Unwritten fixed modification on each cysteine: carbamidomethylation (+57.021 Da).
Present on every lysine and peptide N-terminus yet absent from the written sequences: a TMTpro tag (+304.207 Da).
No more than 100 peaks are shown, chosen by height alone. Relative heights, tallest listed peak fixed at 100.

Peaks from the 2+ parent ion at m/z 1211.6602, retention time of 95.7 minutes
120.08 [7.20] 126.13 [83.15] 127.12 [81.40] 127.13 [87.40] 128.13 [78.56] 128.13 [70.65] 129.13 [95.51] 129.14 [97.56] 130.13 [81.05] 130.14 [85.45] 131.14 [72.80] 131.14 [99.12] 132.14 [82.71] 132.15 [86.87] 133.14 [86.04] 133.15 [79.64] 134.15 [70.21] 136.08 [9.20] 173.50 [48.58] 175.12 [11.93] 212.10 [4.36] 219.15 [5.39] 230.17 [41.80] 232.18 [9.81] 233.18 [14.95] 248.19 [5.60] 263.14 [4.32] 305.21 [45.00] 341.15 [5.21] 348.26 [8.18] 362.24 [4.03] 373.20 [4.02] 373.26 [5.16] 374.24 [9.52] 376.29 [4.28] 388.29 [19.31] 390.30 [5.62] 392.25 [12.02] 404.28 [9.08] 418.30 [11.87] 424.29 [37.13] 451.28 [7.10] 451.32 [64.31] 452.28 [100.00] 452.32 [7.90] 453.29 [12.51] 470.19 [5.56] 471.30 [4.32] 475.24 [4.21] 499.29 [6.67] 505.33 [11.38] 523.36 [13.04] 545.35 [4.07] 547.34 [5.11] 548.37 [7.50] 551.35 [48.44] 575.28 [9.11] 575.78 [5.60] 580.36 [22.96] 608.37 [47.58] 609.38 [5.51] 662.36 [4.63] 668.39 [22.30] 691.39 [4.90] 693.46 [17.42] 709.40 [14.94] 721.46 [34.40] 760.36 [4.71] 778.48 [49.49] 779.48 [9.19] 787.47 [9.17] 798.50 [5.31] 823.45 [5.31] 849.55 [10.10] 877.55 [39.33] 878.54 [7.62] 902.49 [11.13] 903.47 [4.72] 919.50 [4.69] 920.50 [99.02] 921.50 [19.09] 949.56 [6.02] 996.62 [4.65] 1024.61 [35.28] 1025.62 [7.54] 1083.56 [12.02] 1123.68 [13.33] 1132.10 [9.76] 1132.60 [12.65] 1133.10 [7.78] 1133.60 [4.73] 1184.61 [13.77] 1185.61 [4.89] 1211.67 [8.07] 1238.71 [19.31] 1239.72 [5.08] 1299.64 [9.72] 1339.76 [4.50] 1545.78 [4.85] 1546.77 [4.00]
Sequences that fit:
* FVGLGVFVDTYPNEEK: 99%
Elemental formula: C101[13C]14H174N20[15N]4O32 | Calculated mass: 2421.3077 Da | Precursor mass error: -0.8 ppm | Intensity explained: 85% | Organism: Rattus norvegicus | Observed mass: 2421.306 Da | Order not fixed by the main ion series: none
Peak labels: 452.28 -> b1 | 131.14 -> reporter | 920.50 -> y5 | 129.14 -> reporter | 129.13 -> reporter | 127.13 -> reporter | 132.15 -> reporter | 133.14 -> reporter | 130.14 -> reporter | 126.13 -> reporter | 132.14 -> reporter | 127.12 -> reporter | 130.13 -> reporter | 133.15 -> reporter | 128.13 -> reporter | 131.14 -> reporter | 128.13 -> reporter | 134.15 -> reporter | 451.32 -> y1 | 778.48 -> b5 | 551.35 -> b2 | 608.37 -> b3 | 305.21 -> whole tag | 877.55 -> b6 | 424.29 -> a1 | 1024.61 -> b7 | 721.46 -> b4 | 580.36 -> y2 | 1238.71 -> b9 | 921.50 -> y5 13C | 693.46 -> a4 | 709.40 -> y3 | 1184.61 -> y7 | 1123.68 -> b8 | 523.36 -> a2 | 453.29 -> b1 13C | 1083.56 -> y6 | 902.49 -> y5-H2O | 849.55 -> a6 | 1299.64 -> y8 | 136.08 -> Imm-Y | 779.48 -> b5 13C | 1211.67 -> p++ | 452.32 -> y1 13C | 1025.62 -> b7 13C | 120.08 -> Imm-F | 470.19 -> internal PNEE | 609.38 -> b3 13C | 823.45 -> y4 | 341.15 -> internal PNE | 1239.72 -> b9 13C | 691.39 -> y3-H2O | 1185.61 -> y7 13C | 1545.78 -> y10 | 903.47 -> y5-NH3 | 996.62 -> a7 | 1339.76 -> b10 | 212.10 -> internal PN | 1546.77 -> y10 13C

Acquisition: This sample is of Rattus norvegicus origin. Enzyme: trypsin. Spectra from Orbitrap Fusion, fragmentation method HCD.